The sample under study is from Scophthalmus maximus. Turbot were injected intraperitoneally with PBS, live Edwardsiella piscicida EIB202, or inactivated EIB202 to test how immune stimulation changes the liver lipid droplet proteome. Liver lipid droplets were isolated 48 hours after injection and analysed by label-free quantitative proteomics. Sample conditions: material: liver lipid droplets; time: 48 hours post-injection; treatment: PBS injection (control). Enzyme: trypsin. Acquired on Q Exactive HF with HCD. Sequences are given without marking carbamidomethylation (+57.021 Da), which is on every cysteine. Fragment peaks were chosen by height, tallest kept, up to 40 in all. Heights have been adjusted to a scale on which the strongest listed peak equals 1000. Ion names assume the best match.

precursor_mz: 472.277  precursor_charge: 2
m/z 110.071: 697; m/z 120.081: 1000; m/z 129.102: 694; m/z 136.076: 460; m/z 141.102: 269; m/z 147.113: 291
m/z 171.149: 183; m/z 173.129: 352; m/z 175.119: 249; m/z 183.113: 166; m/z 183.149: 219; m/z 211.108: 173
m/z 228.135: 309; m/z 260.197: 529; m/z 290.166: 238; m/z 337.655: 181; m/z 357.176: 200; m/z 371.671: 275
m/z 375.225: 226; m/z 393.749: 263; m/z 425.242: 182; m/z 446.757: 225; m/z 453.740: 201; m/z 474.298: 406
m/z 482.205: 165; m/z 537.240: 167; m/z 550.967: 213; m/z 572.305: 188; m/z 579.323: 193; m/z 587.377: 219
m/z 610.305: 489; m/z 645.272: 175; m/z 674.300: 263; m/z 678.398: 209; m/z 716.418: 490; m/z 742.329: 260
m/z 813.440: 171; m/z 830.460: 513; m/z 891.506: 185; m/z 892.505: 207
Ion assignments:
147.11 y1
260.20 y2
375.23 y3
474.30 y4
587.38 y5
716.42 y6
830.46 y7
228.14 b2
357.18 b3
129.10 y1-18
813.44 y7-17
211.11 b2-17
Ranking:
#1 LNEIVDLK: 0.99
Formula: C42H74N10O14
Backbone bonds with an ion: 7 of 7
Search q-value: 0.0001
Observed mass: 942.539 Da